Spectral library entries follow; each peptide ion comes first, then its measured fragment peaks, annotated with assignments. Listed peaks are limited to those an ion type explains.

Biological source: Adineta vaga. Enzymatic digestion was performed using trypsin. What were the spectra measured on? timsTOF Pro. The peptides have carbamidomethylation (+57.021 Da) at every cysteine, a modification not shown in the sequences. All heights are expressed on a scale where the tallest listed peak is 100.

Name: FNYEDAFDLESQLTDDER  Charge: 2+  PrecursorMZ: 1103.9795
[262.118,2] b2, [304.160,2] y2, [419.187,2] y3, [425.183,3] b3, [526.229,1] a4,
[534.216,5] y4, [537.201,1] b4-NH3, [554.226,5] b4, [635.264,12] y5, [651.242,2] b5-H2O,
[652.224,1] b5-NH3, [669.255,7] b5, [712.299,3] a6, [722.277,2] b6-H2O, [723.259,4] b6-NH3,
[730.331,1] y6-H2O, [740.289,10] b6, [748.349,11] y6, [859.365,2] a7, [870.323,1] b7-NH3,
[871.331,1] b7-NH3 iso1, [876.404,6] y7, [887.357,6] b7, [963.436,16] y8, [973.416,3] y16++,
[984.372,1] b8-H2O, [1002.384,6] b8, [1092.483,11] y9, [1098.445,2] b9-NH3, [1115.464,1] b9,
[1205.566,6] y10, [1244.513,2] b10, [1245.517,2] b10 iso1, [1320.590,8] y11, [1459.603,2] b12,
[1467.664,3] y12, [1538.709,1] y13, [1653.725,2] y14, [1945.835,5] y16, [2059.878,2] y17,
[2206.940,100] precursor
Match confidence: 0.99

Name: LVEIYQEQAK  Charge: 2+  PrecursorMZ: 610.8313
[218.148,3] y2, [264.135,2] internal YQ-CO, [292.127,4] internal YQ, [342.203,29] b3, [457.236,4] y4-H2O,
[458.222,2] y4-NH3, [475.252,14] y4, [545.287,2] y9-H2O++, [549.233,8] internal YQEQ, [603.307,38] y5,
[766.374,95] y6, [879.460,48] y7, [990.494,15] y8-H2O, [991.471,6] y8-NH3, [1008.501,100] y8,
[1107.569,13] y9
Match confidence: 0.99

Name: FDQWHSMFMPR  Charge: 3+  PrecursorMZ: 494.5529
[255.144,13] y2-NH3, [366.150,10] internal SMF, [392.165,9] b6-H2O++, [453.209,14] y7++, [540.226,3] b8++,
[546.255,8] y8++, [550.278,84] y4, [567.230,7] internal DQWH, [601.765,14] y9-NH3++, [610.274,18] y9++,
[654.261,32] b10++, [659.284,10] y10-NH3++, [681.322,53] y5, [750.337,4] y6-H2O, [768.358,83] y6,
[887.418,7] y7-H2O, [905.408,94] y7, [1091.480,29] y8, [1334.573,100] y10
Match confidence: 0.99

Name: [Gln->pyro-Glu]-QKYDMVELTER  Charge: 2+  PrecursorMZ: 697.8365
[240.136,3] b2, [315.167,4] y5-H2O++, [375.205,2] a3, [385.188,4] b3-H2O, [403.197,8] b3,
[405.210,4] y3, [410.141,2] internal YDM, [518.224,13] b4, [518.292,9] y4, [602.262,2] b10-NH3++,
[629.323,3] y5-H2O, [647.338,33] y5, [649.265,13] b5, [688.829,5] precursor-H2O++, [720.336,7] a6,
[746.406,27] y6, [748.336,8] b6, [877.442,21] y7, [992.471,11] y8, [1155.536,8] y9,
[1394.666,100] precursor
Match confidence: 0.99

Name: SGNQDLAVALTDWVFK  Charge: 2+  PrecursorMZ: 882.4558
[259.103,3] b3, [294.182,7] y2, [358.133,4] internal NQD, [370.137,3] b4-NH3, [387.165,10] b4,
[393.251,6] y3, [399.224,2] internal DLAV, [471.222,5] internal NQDL, [484.181,7] b5-H2O, [485.164,16] b5-NH3,
[502.189,26] b5, [579.328,12] y4, [587.278,14] a6, [597.264,10] b6-H2O, [598.248,17] b6-NH3,
[615.273,27] b6, [658.316,7] a7, [668.303,14] b7-H2O, [669.284,23] b7-NH3, [686.310,39] b7,
[694.357,18] y5, [757.387,8] a8, [767.368,3] b8-H2O, [768.354,17] b8-NH3, [785.379,33] b8,
[795.404,36] y6, [856.417,18] b9, [908.488,39] y7, [961.514,2] y8-H2O, [969.501,7] b10,
[979.525,100] y8, [1078.594,60] y9, [1149.631,56] y10, [1262.714,15] y11, [1377.742,11] y12,
[1487.796,7] y13-H2O, [1505.803,5] y13, [1619.850,3] y14, [1763.896,42] precursor
Match confidence: 0.99